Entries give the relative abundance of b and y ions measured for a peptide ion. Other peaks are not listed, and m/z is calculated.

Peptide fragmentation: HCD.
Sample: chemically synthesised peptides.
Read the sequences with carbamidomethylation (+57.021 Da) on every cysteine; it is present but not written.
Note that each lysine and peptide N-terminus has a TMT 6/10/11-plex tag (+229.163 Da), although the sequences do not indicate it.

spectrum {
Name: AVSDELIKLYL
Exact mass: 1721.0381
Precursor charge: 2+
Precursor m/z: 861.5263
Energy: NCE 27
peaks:
• 301.207 = 17 b1
• 400.276 = 17 b2
• 487.308 = 4 b3
• 602.335 = 35 b4
• 657.905 = 41 b8++
• 714.447 = 92 b9++
• 731.377 = 10 b5
• 765.507 = 14 y4
• 795.979 = 100 b10++
• 844.461 = 10 b6
• 878.591 = 6 y5
• 957.545 = 12 b7
• 991.675 = 8 y6
• 1120.718 = 19 y7
• 1322.777 = 10 y9
• 1421.845 = 7 y10
}

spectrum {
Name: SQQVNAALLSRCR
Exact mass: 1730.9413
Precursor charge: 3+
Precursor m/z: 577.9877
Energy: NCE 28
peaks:
• 175.119 = 49 y1
• 246.129 = 9 y3++
• 289.645 = 12 y4++
• 317.202 = 10 b1
• 335.150 = 16 y2
• 346.187 = 16 y5++
• 402.729 = 16 y6++
• 438.248 = 12 y7++
• 445.261 = 12 b2
• 473.766 = 12 y8++
• 530.788 = 13 y9++
• 573.319 = 100 b3
• 580.322 = 12 y10++
• 644.351 = 12 y11++
• 672.388 = 26 b4
• 691.367 = 19 y5
• 699.407 = 25 b11++
• 708.380 = 22 y12++
• 779.422 = 29 b12++
• 786.431 = 18 b5
• 804.451 = 10 y6
• 857.468 = 10 b6
• 928.505 = 31 b7
• 1041.589 = 7 b8
}

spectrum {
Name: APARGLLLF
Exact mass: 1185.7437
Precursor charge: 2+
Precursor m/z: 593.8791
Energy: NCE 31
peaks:
• 166.086 = 13 y1
• 279.170 = 20 y2
• 301.207 = 47 b1
• 313.203 = 14 b4++
• 341.714 = 4 b5++
• 398.260 = 10 b2
• 454.798 = 43 b7++
• 469.297 = 3 b3
• 511.340 = 88 b8++
• 886.551 = 100 y8
• 908.588 = 13 b7
• 1021.672 = 6 b8
}